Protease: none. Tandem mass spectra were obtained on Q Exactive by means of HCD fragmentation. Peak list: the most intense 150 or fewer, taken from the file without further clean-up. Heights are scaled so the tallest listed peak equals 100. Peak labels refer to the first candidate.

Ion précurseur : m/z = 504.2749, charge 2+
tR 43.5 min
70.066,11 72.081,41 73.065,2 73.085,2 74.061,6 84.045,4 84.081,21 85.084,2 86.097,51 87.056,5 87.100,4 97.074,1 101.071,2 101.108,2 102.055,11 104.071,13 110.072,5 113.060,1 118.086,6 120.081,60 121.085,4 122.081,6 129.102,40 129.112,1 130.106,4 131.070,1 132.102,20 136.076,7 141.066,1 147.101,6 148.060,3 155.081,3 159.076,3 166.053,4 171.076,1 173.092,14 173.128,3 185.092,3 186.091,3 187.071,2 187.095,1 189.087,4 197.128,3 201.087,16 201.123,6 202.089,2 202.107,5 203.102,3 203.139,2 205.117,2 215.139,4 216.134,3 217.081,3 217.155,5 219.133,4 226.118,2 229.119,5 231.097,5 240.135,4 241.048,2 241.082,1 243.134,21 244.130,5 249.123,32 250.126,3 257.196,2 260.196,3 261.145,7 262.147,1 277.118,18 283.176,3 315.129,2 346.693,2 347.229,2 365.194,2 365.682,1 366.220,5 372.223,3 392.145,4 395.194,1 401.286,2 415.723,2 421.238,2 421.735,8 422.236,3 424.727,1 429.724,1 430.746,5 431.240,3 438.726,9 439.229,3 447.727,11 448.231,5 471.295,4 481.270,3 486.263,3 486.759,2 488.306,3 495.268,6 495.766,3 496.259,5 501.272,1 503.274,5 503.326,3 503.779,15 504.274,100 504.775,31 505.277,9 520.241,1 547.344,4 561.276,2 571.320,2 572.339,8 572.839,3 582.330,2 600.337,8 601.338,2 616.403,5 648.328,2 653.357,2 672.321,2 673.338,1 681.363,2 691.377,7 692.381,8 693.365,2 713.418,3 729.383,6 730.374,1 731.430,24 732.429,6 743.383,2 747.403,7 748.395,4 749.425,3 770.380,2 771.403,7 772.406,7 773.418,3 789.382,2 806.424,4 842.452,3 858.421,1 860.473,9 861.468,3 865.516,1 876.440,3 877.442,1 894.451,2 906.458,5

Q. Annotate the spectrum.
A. {"72.081": "imm V", "73.085": "imm V iso1", "84.045": "imm E-18", "84.081": "imm K-17", "85.084": "imm K-17 iso1", "86.097": "imm L/I", "87.100": "imm L/I iso1", "101.108": "imm K", "102.055": "imm E", "120.081": "imm F", "121.085": "imm F iso1", "132.102": "y1", "201.123": "VE-28 internal", "216.134": "DK-28 internal", "229.119": "VE internal", "243.134": "y2-18", "244.130": "DK internal", "249.123": "a2", "250.126": "a2 iso1", "257.196": "KK internal", "261.145": "y2", "262.147": "y2 iso1", "277.118": "b2", "366.220": "y6^2", "372.223": "DKK internal", "392.145": "b3", "421.735": "y7-18^2", "422.236": "y7-18^2 iso1", "429.724": "b7-18^2", "438.726": "b7^2", "439.229": "b7^2 iso1", "471.295": "DKKV internal", "488.306": "y4", "495.268": "parent-18^2", "495.766": "parent-18^2 iso1", "504.274": "parent^2", "504.775": "parent^2 iso1", "505.277": "parent^2 iso2", "520.241": "b4", "616.403": "y5", "713.418": "y6-18", "730.374": "b6-17", "731.430": "y6", "732.429": "y6 iso1", "747.403": "b6", "860.473": "y7", "876.440": "b7", "877.442": "b7 iso1"}

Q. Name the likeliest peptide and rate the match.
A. FEDKKVEL
Confidence in the match: very high, 99%
Runners-up: none in contention

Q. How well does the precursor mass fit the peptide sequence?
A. Compared with the calculated m/z (504.2740), the error amounts to +1.7 ppm.

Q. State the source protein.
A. Sin3 histone deacetylase corepressor complex component SDS3 (SUDS3, Q9H7L9), residues 139 to 146.

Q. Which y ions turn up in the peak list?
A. y1, y2, y4, y5, y6 and y7.

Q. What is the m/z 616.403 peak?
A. m/z 616.403 corresponds to y5, i.e. the last 5 residues (KKVEL), charge 1+.